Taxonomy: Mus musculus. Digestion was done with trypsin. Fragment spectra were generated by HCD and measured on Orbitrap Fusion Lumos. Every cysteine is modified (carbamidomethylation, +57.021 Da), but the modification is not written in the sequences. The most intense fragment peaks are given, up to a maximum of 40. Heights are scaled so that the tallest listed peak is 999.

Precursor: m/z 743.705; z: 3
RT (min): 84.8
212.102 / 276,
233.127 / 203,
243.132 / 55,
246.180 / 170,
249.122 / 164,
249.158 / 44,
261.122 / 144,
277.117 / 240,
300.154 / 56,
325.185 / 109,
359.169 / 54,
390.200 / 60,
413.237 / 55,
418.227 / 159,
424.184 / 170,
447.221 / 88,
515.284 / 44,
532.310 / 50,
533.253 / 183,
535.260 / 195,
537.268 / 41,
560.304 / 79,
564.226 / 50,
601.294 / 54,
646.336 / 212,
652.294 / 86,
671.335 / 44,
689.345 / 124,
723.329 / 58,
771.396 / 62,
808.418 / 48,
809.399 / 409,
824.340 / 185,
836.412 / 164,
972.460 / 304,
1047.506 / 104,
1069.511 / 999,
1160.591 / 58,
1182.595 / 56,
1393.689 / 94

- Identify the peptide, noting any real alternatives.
  FELGLEFPNLPYYIDGDVK
Assignment confidence: 0.99

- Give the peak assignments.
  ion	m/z
y2	246.180
y4	418.227
y5	533.253
y6	646.336
y7	809.399
y8	972.460
y9	1069.511
y9^2	535.260
y10	1182.595
y12	1393.689
b2	277.117
b3	390.200
b4	447.221
b5	560.304
b6	689.345
b7	836.412
b9	1047.506
b10	1160.591
b6-18	671.335
a2	249.122
a5	532.310
a7	808.418
int PN	212.102
int PY-28	233.127
int EL	243.132
int PY	261.122
int ELG	300.154
int PNL	325.185
int FPN	359.169
int ELGL	413.237
int PYY	424.184
int LPYY	537.268
int PYYID	652.294

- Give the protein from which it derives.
  Glutathione S-transferase class-mu 26 kDa isozyme (P08515, Schistosoma japonicum), residues 46 to 64.